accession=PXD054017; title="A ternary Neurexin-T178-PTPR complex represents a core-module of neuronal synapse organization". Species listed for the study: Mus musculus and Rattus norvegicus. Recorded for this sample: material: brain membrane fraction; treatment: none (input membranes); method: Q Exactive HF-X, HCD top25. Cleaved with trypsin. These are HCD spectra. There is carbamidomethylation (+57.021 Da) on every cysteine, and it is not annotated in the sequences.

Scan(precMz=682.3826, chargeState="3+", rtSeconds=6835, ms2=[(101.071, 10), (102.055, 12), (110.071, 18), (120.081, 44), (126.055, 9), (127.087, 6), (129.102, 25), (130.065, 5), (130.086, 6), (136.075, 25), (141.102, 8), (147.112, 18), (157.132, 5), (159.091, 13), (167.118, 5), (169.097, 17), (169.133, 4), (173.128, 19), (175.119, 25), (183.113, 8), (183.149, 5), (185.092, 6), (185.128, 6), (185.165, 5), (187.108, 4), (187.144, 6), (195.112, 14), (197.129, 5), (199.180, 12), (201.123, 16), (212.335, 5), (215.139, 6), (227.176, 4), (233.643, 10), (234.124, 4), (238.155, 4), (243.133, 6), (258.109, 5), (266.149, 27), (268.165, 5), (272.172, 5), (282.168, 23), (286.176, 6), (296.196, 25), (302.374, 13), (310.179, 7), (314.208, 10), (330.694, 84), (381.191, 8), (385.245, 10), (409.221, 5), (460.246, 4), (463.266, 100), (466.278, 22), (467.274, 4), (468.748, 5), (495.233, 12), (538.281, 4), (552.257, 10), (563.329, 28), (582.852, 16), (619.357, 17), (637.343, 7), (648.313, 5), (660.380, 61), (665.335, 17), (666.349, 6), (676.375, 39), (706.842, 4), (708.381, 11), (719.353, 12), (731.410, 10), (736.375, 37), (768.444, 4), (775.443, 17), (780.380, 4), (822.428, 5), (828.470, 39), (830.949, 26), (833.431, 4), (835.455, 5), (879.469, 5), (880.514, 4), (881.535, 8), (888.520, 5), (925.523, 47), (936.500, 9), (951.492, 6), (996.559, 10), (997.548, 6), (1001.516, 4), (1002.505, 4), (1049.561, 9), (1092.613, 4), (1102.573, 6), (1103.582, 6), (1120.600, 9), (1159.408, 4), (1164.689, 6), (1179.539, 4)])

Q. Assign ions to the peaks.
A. 175.12 = y1, 272.17 = y2, 466.28 = y4, 233.64 = y4++, 563.33 = y5, 282.17 = y5++, 660.38 = y6, 330.69 = y6++, 731.41 = y7, 828.47 = y8, 925.52 = y9, 463.27 = y9++, 996.56 = y10, 830.95 = y16++, 201.12 = b2, 314.21 = b3, 385.25 = b4, 879.47 = b8, 936.50 = b9, 1120.60 = b11, 1092.61 = y11-NH3, 822.43 = y16-NH3++, 183.11 = b2-H2O, 296.20 = b3-H2O, 1103.58 = b11-NH3, 173.13 = a2, 676.38 = p-H2O+++, 141.10 = int. AP-CO, 157.13 = int. LA-CO, 167.12 = int. PP-CO, 169.10 = int. AP, 185.13 = int. LA, 187.14 = int. TL-CO, 195.11 = int. PP, 197.13 = int. TL-H2O, 215.14 = int. TL, 266.15 = int. APP, 268.17 = int. TLA-H2O, 286.18 = int. TLA, 381.19 = int. PPW, 495.23 = int. PPWN, 552.26 = int. PPWNG, 665.34 = int. PPWNGL, 159.09 = imm W, 467.27 = y4 iso1, 666.35 = int. PPWNGL iso1, 997.55 = y10 iso1

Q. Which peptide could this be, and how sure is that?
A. VTLAPPWNGLAPPAPPPPPR
ID confidence: very high, 99%

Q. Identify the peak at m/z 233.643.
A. m/z 233.643 corresponds to y4++, i.e. the last 4 residues (PPPR), charge 2+.

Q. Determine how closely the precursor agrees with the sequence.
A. The calculated m/z comes out at 682.3825, for an error of +0.1 ppm.

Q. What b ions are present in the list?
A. b2, b3, b4, b8, b9 and b11.